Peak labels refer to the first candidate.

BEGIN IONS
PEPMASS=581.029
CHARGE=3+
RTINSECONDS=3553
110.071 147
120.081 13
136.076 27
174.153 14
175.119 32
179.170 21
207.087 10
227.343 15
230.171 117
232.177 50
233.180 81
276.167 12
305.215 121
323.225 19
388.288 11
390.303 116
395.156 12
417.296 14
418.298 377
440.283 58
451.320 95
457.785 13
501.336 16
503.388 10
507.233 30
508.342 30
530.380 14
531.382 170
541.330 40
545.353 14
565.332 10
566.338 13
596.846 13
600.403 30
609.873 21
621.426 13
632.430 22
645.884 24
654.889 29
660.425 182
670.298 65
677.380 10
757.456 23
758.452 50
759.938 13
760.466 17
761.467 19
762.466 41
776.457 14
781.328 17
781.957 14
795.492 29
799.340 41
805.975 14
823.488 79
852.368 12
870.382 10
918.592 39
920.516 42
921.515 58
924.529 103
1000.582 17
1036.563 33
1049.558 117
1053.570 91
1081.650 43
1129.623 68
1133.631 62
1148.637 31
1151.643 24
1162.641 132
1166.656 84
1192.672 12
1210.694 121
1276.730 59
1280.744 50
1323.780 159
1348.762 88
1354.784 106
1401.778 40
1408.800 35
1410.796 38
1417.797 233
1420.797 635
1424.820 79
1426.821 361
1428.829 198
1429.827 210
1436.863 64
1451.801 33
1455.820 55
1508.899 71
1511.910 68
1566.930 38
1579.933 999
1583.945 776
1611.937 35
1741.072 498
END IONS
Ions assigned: 136.076 = Y immonium, 305.215 = intact tag, 390.303 = a1, 418.298 = b1, 451.320 = y1, 503.388 = a2, 508.342 = y2, 531.382 = b2, 541.330 = y7++, 596.846 = y8-H2O++, 621.426 = y3, 632.430 = a3, 660.425 = b3, 761.467 = b4, 1081.650 = y7, 1210.694 = y8, 1323.780 = y9, 1741.072 = precursor
Plausible peptides:
#1 [TMTpro]-ILETLYT[Dehydrated]LGK[TMTpro]	likely
#2 [TMTpro]-ILET[Dehydrated]LYTLGK[TMTpro]	long shot
Positional isomers that this scan does not fully resolve.
Protein: FHF complex subunit HOOK interacting protein 2A (Fhip2a, D4A3I5); Taxon: Rattus norvegicus

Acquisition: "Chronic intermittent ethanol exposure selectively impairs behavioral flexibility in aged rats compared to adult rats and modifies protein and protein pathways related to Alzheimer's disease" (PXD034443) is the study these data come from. The sample under study is from Rattus norvegicus. The sample: material: hippocampus; time: aged (70 weeks old at start); tmt mix: ethanol gavage and water gavage rats; fraction: 22. Enzymatic digestion was performed using trypsin. Spectra were acquired on Q Exactive HF.